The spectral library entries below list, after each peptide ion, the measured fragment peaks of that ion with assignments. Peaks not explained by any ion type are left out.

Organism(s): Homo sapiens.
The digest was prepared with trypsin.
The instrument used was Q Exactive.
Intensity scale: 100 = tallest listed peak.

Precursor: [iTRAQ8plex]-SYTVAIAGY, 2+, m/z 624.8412
136.08 90 "Imm-Y"
182.08 87 "y1"
239.10 38 "y2"
305.21 14 "whole tag"
392.24 25 "b1"
527.31 8 "a2"
537.29 11 "b2-H2O"
555.30 16 "b2"
638.34 71 "b3-H2O"
656.35 62 "b3"
727.42 11 "a4"
737.41 23 "b4-H2O"
755.42 74 "b4"
798.46 9 "a5"
826.46 100 "b5"
939.53 8 "b6"
ID confidence: 0.99

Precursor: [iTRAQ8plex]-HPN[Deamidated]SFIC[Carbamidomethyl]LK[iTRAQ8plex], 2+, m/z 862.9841
110.07 22 "Imm-H"
133.04 5 "Imm-C(cam)"
305.21 35 "whole tag"
414.27 79 "a1"
442.27 100 "b1"
451.31 42 "y1"
564.40 8 "y2"
654.34 10 "b3"
724.43 17 "y3"
837.51 4 "y4"
1071.62 16 "y6"
1186.65 7 "y7"
1283.70 20 "y8"
ID confidence: 0.99

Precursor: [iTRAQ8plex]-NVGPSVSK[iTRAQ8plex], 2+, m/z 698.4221
305.21 19 "whole tag"
391.26 9 "a1"
419.25 100 "b1"
451.32 26 "y1"
490.33 22 "a2"
518.32 28 "b2"
538.35 18 "y2"
575.34 28 "b3"
689.91 5 "p-NH3++"
741.41 5 "b5-H2O"
759.43 7 "b5"
821.50 9 "y5"
830.50 6 "a6"
858.49 5 "b6"
878.52 20 "y6"
977.59 7 "y7"
ID confidence: 0.99

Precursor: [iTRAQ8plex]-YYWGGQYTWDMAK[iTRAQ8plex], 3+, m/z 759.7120
101.07 21 "Imm-Q"
104.05 13 "Imm-M"
136.08 92 "Imm-Y"
159.09 75 "Imm-W"
305.21 37 "whole tag"
440.28 17 "a1"
451.32 100 "y1"
468.27 38 "b1"
522.35 35 "y2"
603.34 13 "a2"
631.33 33 "b2"
653.39 17 "y3"
768.42 17 "y4"
817.42 18 "b3"
931.46 12 "b5"
1059.50 24 "b6"
ID confidence: 0.99

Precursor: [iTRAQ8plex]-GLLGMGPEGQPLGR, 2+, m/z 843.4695
158.09 26 "y1-NH3"
175.12 93 "y1"
362.23 100 "b1"
442.28 30 "y4"
447.32 39 "a2"
475.32 70 "b2"
588.40 28 "b3"
627.36 41 "y6"
645.42 25 "b4"
776.47 14 "b5"
853.45 16 "y8"
910.47 26 "y9"
1098.54 35 "y11"
1211.63 23 "y12"
ID confidence: 0.99

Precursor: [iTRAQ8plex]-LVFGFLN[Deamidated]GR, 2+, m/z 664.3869
112.09 6 "Imm-R-NH3"
158.09 11 "y1-NH3"
175.12 25 "y1"
215.12 6 "y2-NH3"
232.14 100 "y2"
330.14 7 "y3-NH3"
347.17 17 "y3"
352.17 4 "internal-FGF"
390.30 9 "a1"
418.29 53 "b1"
517.36 16 "b2"
721.46 5 "b4"
811.41 8 "y7"
868.52 5 "b5"
910.48 11 "y8"
ID confidence: 0.99